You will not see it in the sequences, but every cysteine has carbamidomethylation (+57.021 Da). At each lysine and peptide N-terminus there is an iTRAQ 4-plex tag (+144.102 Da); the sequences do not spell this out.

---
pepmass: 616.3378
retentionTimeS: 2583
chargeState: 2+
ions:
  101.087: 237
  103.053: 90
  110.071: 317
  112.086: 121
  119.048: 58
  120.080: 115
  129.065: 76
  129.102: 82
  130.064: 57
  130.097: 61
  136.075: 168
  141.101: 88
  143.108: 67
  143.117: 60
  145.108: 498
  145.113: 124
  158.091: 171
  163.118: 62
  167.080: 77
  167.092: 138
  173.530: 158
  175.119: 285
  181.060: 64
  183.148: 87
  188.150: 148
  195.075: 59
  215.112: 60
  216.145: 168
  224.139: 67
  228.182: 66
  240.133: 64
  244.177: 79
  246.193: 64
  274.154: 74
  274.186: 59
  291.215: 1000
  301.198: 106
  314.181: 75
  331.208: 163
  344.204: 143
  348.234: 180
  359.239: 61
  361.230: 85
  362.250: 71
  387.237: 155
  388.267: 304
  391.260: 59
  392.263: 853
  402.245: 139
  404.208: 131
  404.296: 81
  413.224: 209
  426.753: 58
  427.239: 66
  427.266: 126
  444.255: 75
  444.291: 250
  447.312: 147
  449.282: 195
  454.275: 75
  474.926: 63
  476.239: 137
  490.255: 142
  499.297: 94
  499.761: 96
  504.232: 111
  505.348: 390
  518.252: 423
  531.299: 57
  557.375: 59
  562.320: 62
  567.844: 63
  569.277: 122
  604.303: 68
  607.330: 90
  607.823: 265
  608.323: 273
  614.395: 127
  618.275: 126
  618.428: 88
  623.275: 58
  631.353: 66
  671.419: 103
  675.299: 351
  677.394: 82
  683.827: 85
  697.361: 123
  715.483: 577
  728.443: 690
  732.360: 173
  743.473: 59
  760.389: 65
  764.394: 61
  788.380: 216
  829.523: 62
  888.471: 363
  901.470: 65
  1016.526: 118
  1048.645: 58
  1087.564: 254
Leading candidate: AQCGGGLLGVR (prob. 0.99)
Modifications: only the fixed ones; Chemical formula: C48[13C]3H90N17[15N]O15S; Theoretical neutral mass: 1230.6625 Da; Mass error: -1.2 ppm; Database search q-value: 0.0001; Species: Homo sapiens; Neutral mass: 1230.661 Da
Matched peaks: immonium R-NH3 = 112.086, tag ion = 145.108, y1-NH3 = 158.091, y1 = 175.119, a1 = 188.150, b1 = 216.145, y2 = 274.186, y3-NH3 = 314.181, y3 = 331.208, b2 = 344.204, y4-NH3 = 427.266, y4 = 444.291, a3 = 476.239, b3 = 504.232, y5 = 557.375, precursor-H2O^2+ = 607.330, precursor-NH3^2+ = 607.823, precursor-NH3^2+ isotope = 608.323, y6 = 614.395, b5 = 618.275, y7 = 671.419, b6 = 675.299, y8 = 728.443, a7 = 760.389, b7 = 788.380, y9 = 888.471, b8 = 901.470, y10 = 1016.526

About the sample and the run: The sample analysed here came from Homo sapiens. Conditions of this sample: material: brain vessel tissue; groups in itraq mix: control and three intracranial aneurysm subgroups (pooled). The digesting enzyme was trypsin. Run on LTQ Orbitrap, fragmented with HCD.